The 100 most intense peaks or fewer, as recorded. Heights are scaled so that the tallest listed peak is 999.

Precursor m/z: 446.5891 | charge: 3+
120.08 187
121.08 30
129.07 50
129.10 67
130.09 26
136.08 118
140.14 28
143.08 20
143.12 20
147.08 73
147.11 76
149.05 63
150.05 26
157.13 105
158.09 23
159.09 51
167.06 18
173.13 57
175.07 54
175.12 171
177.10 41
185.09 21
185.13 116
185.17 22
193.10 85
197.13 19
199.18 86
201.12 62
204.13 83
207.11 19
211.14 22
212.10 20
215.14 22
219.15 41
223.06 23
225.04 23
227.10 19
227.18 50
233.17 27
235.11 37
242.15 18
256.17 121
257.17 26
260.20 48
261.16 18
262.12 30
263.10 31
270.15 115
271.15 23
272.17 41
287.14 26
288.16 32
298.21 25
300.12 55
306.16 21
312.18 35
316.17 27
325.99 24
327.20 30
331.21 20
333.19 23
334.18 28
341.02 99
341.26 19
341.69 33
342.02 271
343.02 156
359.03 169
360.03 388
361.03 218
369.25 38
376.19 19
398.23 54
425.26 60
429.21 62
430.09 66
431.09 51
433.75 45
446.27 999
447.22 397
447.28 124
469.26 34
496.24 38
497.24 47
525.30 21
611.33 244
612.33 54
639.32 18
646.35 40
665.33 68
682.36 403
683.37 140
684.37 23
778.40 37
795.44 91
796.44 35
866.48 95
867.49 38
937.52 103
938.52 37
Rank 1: SSLLAAIAGELHR
Match confidence: 99%
Precursor mass error: -0.6 ppm
Explained intensity: 31%
Bonds covered: 10 of 12
Protein match: ATP-binding cassette sub-family C member 10 (ABCC10, Q5T3U5)
Location: 640-652
Taxon: Homo sapiens
Measured neutral mass: 1336.745 Da
Annotated peaks: 147.08 (a(2)), 158.09 (y(1)-NH3), 175.07 (b(2)), 175.12 (y(1)), 242.15 (int(IAG)), 256.17 (int(LAA)), 257.17 (int(LAA)+i), 270.15 (b(3)-H2O), 271.15 (b(3)-H2O+i), 288.16 (b(3)), 298.21 (int(LLA)), 306.16 (y(5)^2), 312.18 (y(2)), 327.20 (int(AAIA)), 341.69 (y(6)^2), 369.25 (int(LLAA)), 398.23 (y(7)^2), 425.26 (y(3)), 433.75 (y(8)^2), 469.26 (y(9)^2), 525.30 (b(6)-H2O), 611.33 (y(5)), 612.33 (y(5)+i), 665.33 (y(6)-NH3), 682.36 (y(6)), 683.37 (y(6)+i), 684.37 (y(6)+2i), 795.44 (y(7)), 796.44 (y(7)+i), 866.48 (y(8)), 867.49 (y(8)+i), 937.52 (y(9)), 938.52 (y(9)+i)

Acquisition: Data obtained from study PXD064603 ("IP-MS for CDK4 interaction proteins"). Species sampled: Homo sapiens. Conditions of this sample: strain: HEK-293T; material: cells; genotype: Flag empty vector; treatment: anti-Flag immunoprecipitation; time: 48 h after transfection; extract: Flag M2-agarose pull-down, SDS-PAGE. Proteolysis was carried out with trypsin. Run on Orbitrap Fusion Lumos, fragmented with HCD.